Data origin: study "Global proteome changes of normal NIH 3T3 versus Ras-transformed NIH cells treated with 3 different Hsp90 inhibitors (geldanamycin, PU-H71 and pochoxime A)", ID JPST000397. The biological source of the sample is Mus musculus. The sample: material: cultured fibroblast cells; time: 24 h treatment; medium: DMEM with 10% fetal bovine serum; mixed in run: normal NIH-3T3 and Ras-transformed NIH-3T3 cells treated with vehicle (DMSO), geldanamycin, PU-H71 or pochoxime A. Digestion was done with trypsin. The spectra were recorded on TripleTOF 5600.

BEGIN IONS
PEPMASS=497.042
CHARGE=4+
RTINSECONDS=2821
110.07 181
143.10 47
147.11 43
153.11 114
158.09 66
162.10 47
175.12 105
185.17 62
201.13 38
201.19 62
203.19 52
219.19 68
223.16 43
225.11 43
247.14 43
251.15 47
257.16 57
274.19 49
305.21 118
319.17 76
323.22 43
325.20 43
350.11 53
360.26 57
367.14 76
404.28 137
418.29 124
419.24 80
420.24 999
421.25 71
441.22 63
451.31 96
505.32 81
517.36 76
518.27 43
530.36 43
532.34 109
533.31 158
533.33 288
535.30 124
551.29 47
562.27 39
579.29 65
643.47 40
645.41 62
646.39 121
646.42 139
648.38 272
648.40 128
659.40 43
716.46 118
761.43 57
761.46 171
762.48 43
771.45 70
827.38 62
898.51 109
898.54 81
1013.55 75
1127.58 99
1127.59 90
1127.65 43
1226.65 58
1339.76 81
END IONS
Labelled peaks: 175.12 -> y1 +R, 274.19 -> y2 +V, 421.25 -> y3 +F, 535.30 -> y4 +N, 648.38 -> y5 +L, 761.46 -> y6 +L, 898.51 -> y7 +H, 1013.55 -> y8 +D, 1127.59 -> y9 +N, 1226.65 -> y10 +V, 1339.76 -> y11 +L, 420.24 -> b1 +[iTRAQ8plex]-D, 533.33 -> b2 +I, 646.42 -> b3 +L, 257.16 -> y2-NH3, 518.27 -> y4-NH3, 505.32 -> a2, 247.14 -> FV internal, 367.14 -> NDH internal, 110.07 -> immonium H, 305.21 -> whole tag
Proposed sequence: [iTRAQ8plex]-DILLVNDHLLNFVR, probability 99%
PTMs: an iTRAQ 8-plex tag on the N-terminus
Monoisotopic mass: 1984.1413 Da
Share of listed intensity explained: 52%
Backbone bonds with an ion: 13 of 13
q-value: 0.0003
Source protein: Sister chromatid cohesion protein PDS5 homolog B (Pds5b, Q4VA53)
Location: 381-394
Species: Mus musculus